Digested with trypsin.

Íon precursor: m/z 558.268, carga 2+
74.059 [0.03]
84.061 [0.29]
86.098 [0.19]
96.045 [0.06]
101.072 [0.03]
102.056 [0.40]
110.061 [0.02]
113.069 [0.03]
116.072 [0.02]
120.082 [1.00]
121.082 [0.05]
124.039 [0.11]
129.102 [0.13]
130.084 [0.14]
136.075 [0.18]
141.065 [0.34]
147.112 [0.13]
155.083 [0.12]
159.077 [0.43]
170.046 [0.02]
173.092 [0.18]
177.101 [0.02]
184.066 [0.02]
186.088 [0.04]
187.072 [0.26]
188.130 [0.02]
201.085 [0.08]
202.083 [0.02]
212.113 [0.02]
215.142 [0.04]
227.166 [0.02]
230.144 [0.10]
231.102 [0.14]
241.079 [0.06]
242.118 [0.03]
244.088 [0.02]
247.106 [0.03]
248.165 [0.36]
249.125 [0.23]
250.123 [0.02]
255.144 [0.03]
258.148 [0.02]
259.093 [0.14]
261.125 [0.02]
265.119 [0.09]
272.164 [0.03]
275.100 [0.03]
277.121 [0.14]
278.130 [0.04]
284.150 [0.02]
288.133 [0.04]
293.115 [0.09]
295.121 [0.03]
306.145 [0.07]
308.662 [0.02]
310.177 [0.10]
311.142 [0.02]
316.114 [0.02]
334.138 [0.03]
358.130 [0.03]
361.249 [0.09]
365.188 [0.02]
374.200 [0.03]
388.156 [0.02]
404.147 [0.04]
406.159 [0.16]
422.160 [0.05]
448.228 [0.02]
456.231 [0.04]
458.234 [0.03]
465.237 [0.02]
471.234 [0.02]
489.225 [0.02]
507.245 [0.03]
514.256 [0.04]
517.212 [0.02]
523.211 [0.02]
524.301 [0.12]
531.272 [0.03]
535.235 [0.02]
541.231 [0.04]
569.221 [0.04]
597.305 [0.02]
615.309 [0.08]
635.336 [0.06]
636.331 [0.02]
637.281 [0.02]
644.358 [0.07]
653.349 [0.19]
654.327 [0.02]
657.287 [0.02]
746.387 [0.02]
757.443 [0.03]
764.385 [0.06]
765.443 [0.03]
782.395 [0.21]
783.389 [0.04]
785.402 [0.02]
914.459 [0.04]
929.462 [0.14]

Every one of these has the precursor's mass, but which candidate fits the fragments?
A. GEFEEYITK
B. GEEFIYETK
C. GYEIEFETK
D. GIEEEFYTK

Best fit: A
In terms of matched b and y ions, the counts are 10 for A, 7 for B, 3 for C and 2 for D.

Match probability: 99%
Ions assigned: 74.059: immonium T | 86.098: immonium L/I | 102.056: immonium E | 120.082: immonium F | 129.102: y1-H2O | 130.084: y1-NH3 | 136.075: immonium Y | 147.112: y1 | 159.077: a2 | 187.072: b2 | 215.142: IT internal | 230.144: y2-H2O | 231.102: EE-CO internal | 241.079: EE-H2O internal | 248.165: y2 | 249.125: EF-CO internal | 259.093: EE internal | 265.119: EY-CO internal | 275.100: EY-H2O internal | 277.121: EF internal | 293.115: EY internal | 306.145: a3 | 334.138: b3 | 361.249: y3 | 388.156: EFE-H2O internal | 404.147: EEY-H2O internal | 406.159: EFE internal | 422.160: EEY internal | 456.231: y7-H2O²⁺ | 465.237: y7²⁺ | 507.245: EYIT internal | 524.301: y4 | 535.235: EEYI internal | 569.221: FEEY internal | 635.336: y5-H2O | 636.331: y5-NH3 | 653.349: y5 | 764.385: y6-H2O | 782.395: y6 | 783.389: y6 M+1 | 929.462: y7